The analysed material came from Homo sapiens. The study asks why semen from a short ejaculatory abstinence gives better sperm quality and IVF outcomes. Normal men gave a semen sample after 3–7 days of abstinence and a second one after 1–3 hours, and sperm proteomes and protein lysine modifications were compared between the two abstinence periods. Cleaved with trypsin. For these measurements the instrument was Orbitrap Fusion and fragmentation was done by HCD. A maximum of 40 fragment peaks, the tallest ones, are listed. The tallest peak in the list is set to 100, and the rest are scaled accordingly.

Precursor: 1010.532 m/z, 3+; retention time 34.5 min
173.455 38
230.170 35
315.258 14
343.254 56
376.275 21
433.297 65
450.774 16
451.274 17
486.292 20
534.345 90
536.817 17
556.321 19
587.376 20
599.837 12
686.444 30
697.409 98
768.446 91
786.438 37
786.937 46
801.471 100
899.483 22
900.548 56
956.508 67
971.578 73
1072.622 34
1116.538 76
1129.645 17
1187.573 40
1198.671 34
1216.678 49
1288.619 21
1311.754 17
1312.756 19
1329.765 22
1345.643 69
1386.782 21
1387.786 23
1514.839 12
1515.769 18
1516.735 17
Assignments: 376.275 -> y(1); 433.297 -> y(2); 534.345 -> y(3); 697.409 -> y(4); 768.446 -> y(5); 899.483 -> y(6); 956.508 -> y(7); 1116.538 -> y(8); 1187.573 -> y(9); 1288.619 -> y(10); 1345.643 -> y(11); 343.254 -> b(1); 587.376 -> b(3); 686.444 -> b(4); 801.471 -> b(5); 971.578 -> b(7); 1072.622 -> b(8); 1129.645 -> b(9); 1216.678 -> b(10); 1329.765 -> b(11); 1386.782 -> b(12); 1514.839 -> b(13); 1198.671 -> b(10)-H2O; 1311.754 -> b(11)-H2O; 315.258 -> a(1); 230.170 -> intact tag; 1312.756 -> b(11)-H2O 13C; 1387.786 -> b(12) 13C
Call: (tmt)-LPFVDVATGSLGQGLGTAC(cam)GMAYTGK(tmt) [99%]
PTMs: a TMT 6/10/11-plex tag on the N-terminus, carbamidomethylation on C19 and a TMT 6/10/11-plex tag on K26 | Calculated monoisotopic mass: 3028.5768 Da | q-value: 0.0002 | Protein: Transketolase-like protein 2 (TKTL2, Q9H0I9) | Position in protein: 116-141 | Organism: Homo sapiens | Neutral mass: 3028.574 Da